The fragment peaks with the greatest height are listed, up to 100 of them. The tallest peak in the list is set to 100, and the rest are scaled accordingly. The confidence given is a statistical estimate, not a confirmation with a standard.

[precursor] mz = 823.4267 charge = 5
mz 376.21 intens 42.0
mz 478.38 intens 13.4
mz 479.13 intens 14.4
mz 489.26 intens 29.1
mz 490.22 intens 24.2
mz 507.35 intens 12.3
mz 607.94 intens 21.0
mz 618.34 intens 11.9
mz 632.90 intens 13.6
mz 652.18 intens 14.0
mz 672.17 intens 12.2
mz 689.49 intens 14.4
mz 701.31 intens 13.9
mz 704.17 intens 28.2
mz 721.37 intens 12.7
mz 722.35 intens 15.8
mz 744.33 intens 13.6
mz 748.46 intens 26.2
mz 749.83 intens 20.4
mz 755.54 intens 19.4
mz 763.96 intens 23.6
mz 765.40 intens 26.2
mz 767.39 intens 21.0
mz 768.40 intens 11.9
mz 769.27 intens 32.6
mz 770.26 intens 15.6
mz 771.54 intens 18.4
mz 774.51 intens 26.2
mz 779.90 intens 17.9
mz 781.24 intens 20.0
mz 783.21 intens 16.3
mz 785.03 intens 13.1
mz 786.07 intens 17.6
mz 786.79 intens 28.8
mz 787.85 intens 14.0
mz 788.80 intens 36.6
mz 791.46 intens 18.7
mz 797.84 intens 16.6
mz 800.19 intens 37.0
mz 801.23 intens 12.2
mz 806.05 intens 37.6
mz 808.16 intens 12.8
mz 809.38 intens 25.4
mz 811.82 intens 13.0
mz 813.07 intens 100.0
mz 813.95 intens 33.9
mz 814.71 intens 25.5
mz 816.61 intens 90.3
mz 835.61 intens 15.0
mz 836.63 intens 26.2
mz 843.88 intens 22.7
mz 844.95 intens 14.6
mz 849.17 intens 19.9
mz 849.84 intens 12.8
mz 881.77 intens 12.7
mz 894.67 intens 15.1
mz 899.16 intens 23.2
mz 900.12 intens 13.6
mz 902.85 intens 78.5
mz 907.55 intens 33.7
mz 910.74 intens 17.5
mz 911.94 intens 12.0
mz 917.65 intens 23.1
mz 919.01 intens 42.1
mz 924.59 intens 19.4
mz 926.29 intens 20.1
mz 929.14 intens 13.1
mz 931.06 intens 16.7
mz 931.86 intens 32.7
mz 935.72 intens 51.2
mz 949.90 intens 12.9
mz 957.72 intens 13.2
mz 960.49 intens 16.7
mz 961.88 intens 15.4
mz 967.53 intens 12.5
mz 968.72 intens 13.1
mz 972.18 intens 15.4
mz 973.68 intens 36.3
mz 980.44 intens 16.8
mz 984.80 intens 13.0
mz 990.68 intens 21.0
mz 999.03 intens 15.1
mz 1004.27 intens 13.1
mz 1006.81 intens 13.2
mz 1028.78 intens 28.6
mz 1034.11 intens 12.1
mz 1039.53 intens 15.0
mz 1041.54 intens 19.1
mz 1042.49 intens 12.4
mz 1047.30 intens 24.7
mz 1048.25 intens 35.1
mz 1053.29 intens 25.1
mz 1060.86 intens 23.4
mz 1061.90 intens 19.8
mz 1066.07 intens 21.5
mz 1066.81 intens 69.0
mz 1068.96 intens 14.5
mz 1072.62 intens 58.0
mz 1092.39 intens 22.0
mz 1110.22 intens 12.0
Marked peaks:
| m/z | ion |
|---|---|
| 376.21 | y1 |
| 489.26 | y2 |
| 1041.54 | y16^2 |
Assignment: (tmt)-LLQDSLGGNSQTIMIAC(cam)VSPSDRDFMETLNTLK(tmt)
Match confidence: 99%
Chemical formula: C170[13C]8H296N44[15N]2O58S3 | Calculated mass: 4112.0998 Da | Share of listed intensity explained: 4% | Measured neutral mass: 4112.097 Da | Order not fixed by the main ion series: L1-C17, V18-T31

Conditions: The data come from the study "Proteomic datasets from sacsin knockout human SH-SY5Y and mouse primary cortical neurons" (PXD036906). Species sampled: Mus musculus. The proteins were cleaved with trypsin. Precursors were fragmented using CID. Fragment tolerance: 0.5 m/z.